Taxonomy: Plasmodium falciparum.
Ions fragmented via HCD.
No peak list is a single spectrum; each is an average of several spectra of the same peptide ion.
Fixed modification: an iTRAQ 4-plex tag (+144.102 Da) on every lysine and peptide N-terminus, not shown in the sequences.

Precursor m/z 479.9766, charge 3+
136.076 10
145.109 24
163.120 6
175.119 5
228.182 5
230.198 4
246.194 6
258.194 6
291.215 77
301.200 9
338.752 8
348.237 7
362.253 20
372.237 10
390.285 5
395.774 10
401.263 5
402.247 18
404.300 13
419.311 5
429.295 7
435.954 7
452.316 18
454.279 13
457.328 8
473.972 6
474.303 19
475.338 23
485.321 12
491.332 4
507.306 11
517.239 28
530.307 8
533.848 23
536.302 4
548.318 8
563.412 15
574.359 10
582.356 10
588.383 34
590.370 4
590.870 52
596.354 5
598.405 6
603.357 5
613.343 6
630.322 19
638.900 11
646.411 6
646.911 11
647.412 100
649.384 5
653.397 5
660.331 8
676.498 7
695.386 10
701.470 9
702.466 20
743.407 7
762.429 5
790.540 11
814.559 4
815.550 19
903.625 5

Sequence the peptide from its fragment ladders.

In neutral form, the 3+ precursor at m/z 479.9766 has a mass of 1436.908 Da.

The y series is read from the C-terminus and starts from water plus a proton (19.018):
y1 291.215: +272.197 = K(+144.10)
y2 563.412: +272.197 = K(+144.10)
y3 676.498: +113.086 = L/I
y4 790.540: +114.042 = N
y5 903.625: +113.085 = L/I
What is left from the last y ion to MH+: 534.29 = an unresolved gap

With a proton (1.007) as the starting point, the b ladder from the N-terminus reads:
b1 258.194: +257.187 = L/I with the terminal +144.10
b2 372.237: +114.043 = N
b ion 762.429: +390.192 = an unresolved gap
Gap from the last b ion to MH+ - H2O: 657.48 = an unresolved gap

Between the cleavages of b 372.237 and y 903.625, by the precursor mass: 163.06 = Y

The matched sequence, LNYLNLKK, has a theoretical mass of 1436.908 Da. The masses do not tell L from I, so that choice is not read from the ladders.

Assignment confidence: near certain, 99%
Assigned peaks: 136.08: imm(Y); 145.11: cleaved tag; 230.20: a1+; 258.19: b1+; 291.22: y1+; 338.75: y3++; 372.24: b2+; 395.77: y4++; 452.32: y5++; 473.97: prec-H2O+++; 474.30: prec-NH3+++; 507.31: a3+; 533.85: y6++; 563.41: y2+; 574.36: b7++; 582.36: y7-NH3++; 590.87: y7++; 676.50: y3+; 762.43: b5+; 790.54: y4+; 903.63: y5+